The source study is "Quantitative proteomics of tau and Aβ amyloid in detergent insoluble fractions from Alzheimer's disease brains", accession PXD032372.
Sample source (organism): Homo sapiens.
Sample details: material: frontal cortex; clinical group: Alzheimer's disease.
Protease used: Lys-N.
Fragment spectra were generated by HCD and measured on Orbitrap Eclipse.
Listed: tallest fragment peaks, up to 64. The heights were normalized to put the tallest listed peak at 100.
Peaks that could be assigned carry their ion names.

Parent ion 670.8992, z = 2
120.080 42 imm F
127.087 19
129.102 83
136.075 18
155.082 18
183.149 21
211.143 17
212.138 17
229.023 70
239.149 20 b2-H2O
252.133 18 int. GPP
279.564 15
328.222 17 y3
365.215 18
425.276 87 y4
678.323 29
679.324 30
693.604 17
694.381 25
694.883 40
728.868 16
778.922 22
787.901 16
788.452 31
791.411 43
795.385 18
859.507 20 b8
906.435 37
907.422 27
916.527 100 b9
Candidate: KQGTIFLAGPPLV (high)
Modifications: none | Error: -1.9 ppm | Intensity explained: 32% | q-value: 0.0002 | Protein: Methylcrotonoyl-CoA carboxylase beta chain, mitochondrial (MCCC2, Q9HCC0) | Species: Homo sapiens | Precursor neutral mass: 1339.784 Da | Residues the ladder does not order: K1-A8, P11-V13